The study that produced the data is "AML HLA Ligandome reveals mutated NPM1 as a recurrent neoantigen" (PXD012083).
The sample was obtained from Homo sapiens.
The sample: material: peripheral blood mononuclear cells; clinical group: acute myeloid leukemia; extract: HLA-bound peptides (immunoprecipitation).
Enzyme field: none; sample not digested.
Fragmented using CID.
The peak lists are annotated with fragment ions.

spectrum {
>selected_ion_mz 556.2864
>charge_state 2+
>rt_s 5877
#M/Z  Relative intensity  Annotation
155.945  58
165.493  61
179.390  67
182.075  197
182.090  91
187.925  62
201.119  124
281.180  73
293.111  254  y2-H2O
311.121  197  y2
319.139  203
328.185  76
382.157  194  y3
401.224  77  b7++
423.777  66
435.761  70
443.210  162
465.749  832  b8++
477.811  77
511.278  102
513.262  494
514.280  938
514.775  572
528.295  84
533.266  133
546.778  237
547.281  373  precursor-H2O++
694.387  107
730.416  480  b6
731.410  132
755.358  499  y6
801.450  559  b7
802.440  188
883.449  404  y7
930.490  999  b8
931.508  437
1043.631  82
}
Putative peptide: DIKPYIAEY [99%]
Formula: C53H78N10O16
Precursor mass error: -1.3 ppm
Intensity explained: 50%
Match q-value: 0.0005
Taxon: Homo sapiens
Measured neutral mass: 1110.558 Da
Order not shown by the fragments: D1-I2, P4-I6